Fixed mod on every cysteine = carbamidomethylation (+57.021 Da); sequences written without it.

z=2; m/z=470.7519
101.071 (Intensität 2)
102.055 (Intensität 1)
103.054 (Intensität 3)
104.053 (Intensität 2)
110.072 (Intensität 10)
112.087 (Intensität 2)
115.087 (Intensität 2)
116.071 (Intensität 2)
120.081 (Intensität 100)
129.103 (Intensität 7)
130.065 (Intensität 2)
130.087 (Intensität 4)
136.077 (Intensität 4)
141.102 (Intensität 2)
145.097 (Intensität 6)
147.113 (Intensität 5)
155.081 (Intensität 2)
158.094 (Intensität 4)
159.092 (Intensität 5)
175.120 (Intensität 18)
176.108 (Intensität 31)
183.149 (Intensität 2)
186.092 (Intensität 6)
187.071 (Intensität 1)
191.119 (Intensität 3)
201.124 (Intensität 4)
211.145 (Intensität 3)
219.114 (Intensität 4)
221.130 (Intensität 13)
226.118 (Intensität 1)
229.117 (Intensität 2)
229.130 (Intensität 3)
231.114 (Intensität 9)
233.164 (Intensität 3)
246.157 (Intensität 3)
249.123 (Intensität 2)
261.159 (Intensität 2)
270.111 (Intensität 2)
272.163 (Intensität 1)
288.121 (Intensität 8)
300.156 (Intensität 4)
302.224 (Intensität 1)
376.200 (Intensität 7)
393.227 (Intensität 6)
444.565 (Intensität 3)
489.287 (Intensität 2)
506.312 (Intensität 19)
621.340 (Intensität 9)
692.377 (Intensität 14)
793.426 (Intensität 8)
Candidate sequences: {"FTADIFAR": 0.99}
Molecular formula: C44H65N11O12 | Calculated mass: 939.4814 Da | Mass error: +8.3 ppm | Bonds covered: 7 of 7 | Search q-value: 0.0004 | Protein: Fatty-acid amide hydrolase 1 (CLF_110064, G7YK67) | Residues: 705-712 | Precursor neutral mass: 939.489 Da | Order taken from the database: none
Fragment annotation:
112.087 → imm R-NH3
120.081 → imm F
158.094 → y1-NH3+
175.120 → y1+
187.071 → int(AD)
191.119 → int(FA-CO)
219.114 → int(FA)
221.130 → a2+
229.130 → y2-NH3+
231.114 → b2-H2O+
246.157 → y2+
249.123 → b2+
270.111 → int(TAD-H2O)
288.121 → int(TAD)
300.156 → int(ADI)
376.200 → y3-NH3+
393.227 → y3+
489.287 → y4-NH3+
506.312 → y4+
621.340 → y5+
692.377 → y6+
793.426 → y7+

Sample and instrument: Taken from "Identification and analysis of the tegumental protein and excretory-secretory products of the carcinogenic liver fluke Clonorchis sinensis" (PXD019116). Organisms in this study: Rattus norvegicus and Clonorchis sinensis. Proteins in urea lysis buffer were acetone precipitated, reduced, alkylated and trypsin digested, then desalted on Strata X SPE. NanoLC (EASY-nLC 1000, C18) coupled to an LTQ Orbitrap Elite, data-dependent top-20 HCD. Proteolysis: trypsin. For these measurements the instrument was LTQ Orbitrap Elite.